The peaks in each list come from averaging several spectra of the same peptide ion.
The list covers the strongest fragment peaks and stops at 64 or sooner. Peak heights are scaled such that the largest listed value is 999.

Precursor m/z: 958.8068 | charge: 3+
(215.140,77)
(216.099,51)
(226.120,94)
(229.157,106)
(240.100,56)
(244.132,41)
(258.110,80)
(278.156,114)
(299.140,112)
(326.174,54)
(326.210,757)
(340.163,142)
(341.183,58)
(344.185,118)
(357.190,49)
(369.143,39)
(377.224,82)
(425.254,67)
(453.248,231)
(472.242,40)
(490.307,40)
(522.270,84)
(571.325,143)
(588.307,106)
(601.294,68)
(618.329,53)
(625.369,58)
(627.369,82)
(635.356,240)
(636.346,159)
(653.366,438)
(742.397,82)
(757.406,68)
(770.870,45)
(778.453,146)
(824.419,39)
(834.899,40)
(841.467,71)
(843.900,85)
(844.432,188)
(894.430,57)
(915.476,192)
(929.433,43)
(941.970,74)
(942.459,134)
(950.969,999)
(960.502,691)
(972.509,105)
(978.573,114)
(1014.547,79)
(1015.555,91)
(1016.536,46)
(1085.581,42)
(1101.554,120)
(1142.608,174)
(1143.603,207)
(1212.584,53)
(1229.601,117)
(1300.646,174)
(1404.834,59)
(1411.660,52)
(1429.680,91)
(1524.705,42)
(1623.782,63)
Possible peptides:
1) YYSTAEQYKNGISQVGAVASWPIADR [high]
Formula: C129H192N34O41; Calculated monoisotopic mass: 2873.3984 Da; Share of listed intensity explained: 16%; Bond coverage: 8 of 25; Taxon: Escherichia coli; Order not shown by the fragments: Y1-Q7, Y8-V15, P22-R26
Assigned peaks:
299.140  a2
571.325  y5
757.406  y6
844.432  y7
915.476  y8
1014.547  y9
1015.555  y9 M+1
1016.536  y19^2+
1085.581  y10
1142.608  y11
1143.603  y11 M+1

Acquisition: Sample source (organism): Escherichia coli. Fragmentation was done with HCD.